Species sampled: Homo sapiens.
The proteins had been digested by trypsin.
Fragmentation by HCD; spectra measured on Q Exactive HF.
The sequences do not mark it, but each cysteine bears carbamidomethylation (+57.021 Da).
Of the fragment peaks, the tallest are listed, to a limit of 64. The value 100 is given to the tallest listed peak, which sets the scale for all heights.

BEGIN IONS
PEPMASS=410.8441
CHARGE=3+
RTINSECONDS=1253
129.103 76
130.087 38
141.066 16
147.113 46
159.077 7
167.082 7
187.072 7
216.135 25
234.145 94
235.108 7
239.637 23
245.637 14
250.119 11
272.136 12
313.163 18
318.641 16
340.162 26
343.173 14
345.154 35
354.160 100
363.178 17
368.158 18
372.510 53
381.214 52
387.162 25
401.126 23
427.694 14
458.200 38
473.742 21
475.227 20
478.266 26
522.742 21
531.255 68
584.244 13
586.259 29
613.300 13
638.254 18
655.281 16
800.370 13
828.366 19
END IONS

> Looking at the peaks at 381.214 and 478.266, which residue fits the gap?
Delta = 97.052; match: proline (P) (residue mass 97.053).

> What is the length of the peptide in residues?
10 residues.

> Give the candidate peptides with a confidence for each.
ADRDQS[Phospho]PFSK
Estimated confidence: 0.99

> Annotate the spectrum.
y1-18 = 129.103, y1-17 = 130.087, y1 = 147.113, a2 = 159.077, b2 = 187.072, y2-18 = 216.135, y2 = 234.145, int(FS) = 235.108, y4(2+) = 239.637, int(DR) = 272.136, b3 = 343.173, y3 = 381.214, y6(2+) = 387.162, b4 = 458.200, y8-98(2+) = 473.742, y4 = 478.266, y9-98(2+) = 531.255, b5 = 586.259, b6-98 = 655.281

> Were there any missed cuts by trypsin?
Yes: after R3 (1 in all).

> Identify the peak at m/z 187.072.
At m/z 187.072 the ion is b2, which denotes the first 2 residues (AD), charge 1+.